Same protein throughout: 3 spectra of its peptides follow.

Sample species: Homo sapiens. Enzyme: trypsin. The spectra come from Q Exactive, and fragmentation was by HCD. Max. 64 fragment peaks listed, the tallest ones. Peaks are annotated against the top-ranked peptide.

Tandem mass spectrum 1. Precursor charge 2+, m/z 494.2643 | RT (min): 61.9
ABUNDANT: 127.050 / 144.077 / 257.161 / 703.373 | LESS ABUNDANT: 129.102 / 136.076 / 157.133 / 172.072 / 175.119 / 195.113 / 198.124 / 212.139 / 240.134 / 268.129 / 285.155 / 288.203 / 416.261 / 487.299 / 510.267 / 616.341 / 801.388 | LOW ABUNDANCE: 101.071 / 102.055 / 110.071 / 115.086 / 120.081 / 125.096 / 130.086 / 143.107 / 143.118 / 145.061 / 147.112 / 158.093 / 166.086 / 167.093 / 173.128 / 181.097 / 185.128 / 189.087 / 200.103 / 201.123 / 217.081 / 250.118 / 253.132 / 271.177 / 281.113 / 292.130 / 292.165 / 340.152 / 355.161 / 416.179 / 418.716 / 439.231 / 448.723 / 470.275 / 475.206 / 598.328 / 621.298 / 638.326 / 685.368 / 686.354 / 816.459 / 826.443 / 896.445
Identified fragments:
101.071  imm Q
102.055  imm E
144.077  a(1)
158.093  y(1)-NH3
172.072  b(1)
173.128  int. LS-CO
175.119  y(1)
189.087  int. SE-CO
200.103  int. AQ
201.123  int. LS
217.081  int. SE
257.161  a(2)
268.129  b(2)-NH3
271.177  y(2)-NH3
285.155  b(2)
288.203  y(2)
355.161  b(3)-NH3
416.179  int. SEAQ
416.261  y(3)
470.275  y(4)-NH3
487.299  y(4)
598.328  y(5)-H2O
616.341  y(5)
685.368  y(6)-H2O
703.373  y(6)
816.459  y(7)
Ranking: {"[Carbamidomethyl]-NLSEAQLR": "85%"}

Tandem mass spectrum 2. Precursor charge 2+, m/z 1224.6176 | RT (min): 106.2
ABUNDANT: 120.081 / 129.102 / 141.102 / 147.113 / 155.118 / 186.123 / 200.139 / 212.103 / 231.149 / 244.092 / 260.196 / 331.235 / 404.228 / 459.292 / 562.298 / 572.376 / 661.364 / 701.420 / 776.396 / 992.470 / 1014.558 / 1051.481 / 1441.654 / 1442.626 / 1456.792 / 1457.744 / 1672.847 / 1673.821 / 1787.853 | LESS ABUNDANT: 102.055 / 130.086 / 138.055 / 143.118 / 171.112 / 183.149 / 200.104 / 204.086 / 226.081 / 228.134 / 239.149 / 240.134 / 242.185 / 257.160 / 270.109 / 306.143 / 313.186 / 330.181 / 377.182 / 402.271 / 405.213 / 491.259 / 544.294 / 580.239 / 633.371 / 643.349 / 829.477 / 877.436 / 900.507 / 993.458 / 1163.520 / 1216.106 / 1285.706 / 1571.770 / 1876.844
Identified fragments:
102.055  imm E
120.081  imm F
129.102  y(1)-H2O
130.086  y(1)-NH3
143.118  int. AV-CO
147.113  y(1)
171.112  int. AV
186.123  b(1)
200.104  int. AQ
200.139  int. IN-CO
228.134  int. IN
239.149  b(2)-H2O
240.134  b(2)-NH3
242.185  y(2)-H2O
257.160  b(2)
260.196  y(2)
306.143  int. AFS
313.186  int. LGAA
331.235  y(3)
377.182  int. AFSA
402.271  y(4)
404.228  b(3)
405.213  int. FSAV
459.292  y(5)
491.259  b(4)
544.294  b(5)-H2O
562.298  b(5)
572.376  y(6)
633.371  a(6)
643.349  y(13) 2+
661.364  b(6)
701.420  y(7)
776.396  b(7)
829.477  y(8)
877.436  b(8)
900.507  y(9)
992.470  b(9)
1014.558  y(10)
1163.520  b(11)
1216.106  prec-NH3 2+
1285.706  y(13)
1456.792  y(15)
1672.847  y(17)
1787.853  y(18)
1876.844  b(18)
Ranking: {"[Carbamidomethyl]-KAFSAVDTDGNGTINAQELGAALK": "90%"}

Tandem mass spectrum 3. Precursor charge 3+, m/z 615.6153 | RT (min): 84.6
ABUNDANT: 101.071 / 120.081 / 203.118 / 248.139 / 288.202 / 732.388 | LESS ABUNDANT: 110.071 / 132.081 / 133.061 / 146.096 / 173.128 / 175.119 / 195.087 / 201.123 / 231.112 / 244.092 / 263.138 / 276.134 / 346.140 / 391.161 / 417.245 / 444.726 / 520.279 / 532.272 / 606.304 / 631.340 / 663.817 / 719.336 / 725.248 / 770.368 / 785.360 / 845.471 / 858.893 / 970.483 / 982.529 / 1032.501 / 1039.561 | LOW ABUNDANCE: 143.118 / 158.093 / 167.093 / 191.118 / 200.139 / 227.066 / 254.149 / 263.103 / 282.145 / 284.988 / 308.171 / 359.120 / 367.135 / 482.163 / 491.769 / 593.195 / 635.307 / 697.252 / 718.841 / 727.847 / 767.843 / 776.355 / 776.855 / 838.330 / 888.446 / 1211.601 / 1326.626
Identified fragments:
101.071  a(1)
110.071  imm H
120.081  imm F
158.093  y(1)-NH3
167.093  int. GH-CO
173.128  int. TV-CO
175.119  y(1)
195.087  int. GH
201.123  int. TV
244.092  int. DQ
248.139  a(2)
263.103  int. FD
276.134  b(2)
288.202  y(2)
308.171  int. GHI
359.120  int. DQD
367.135  int. GDGH
391.161  b(3)
417.245  y(3)
491.769  y(8) 2+
520.279  y(9) 2+
532.272  y(4)
606.304  y(11) 2+
631.340  y(5)
663.817  y(12) 2+
718.841  y(13)-H2O 2+
719.336  y(13)-NH3 2+
727.847  y(13) 2+
732.388  y(6)
776.355  y(14)-H2O 2+
776.855  y(14)-H2O 2+ 13C
785.360  y(14) 2+
845.471  y(7)
858.893  y(15) 2+
982.529  y(8)
1039.561  y(9)
1211.601  y(11)
1326.626  y(12)
Ranking: {"[Carbamidomethyl]-AFDQDGDGHITVDELR": "85%"}

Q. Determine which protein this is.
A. Calmodulin-like protein 5 (CALML5, Q9NZT1).

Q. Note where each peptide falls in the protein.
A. KAFSAVDTDGNGTINAQELGAALK (15-38), NLSEAQLR (43-50), AFDQDGDGHITVDELR (89-104).

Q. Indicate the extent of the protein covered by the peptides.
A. Of the 146 residues in the protein, the peptides cover 48, or 33%.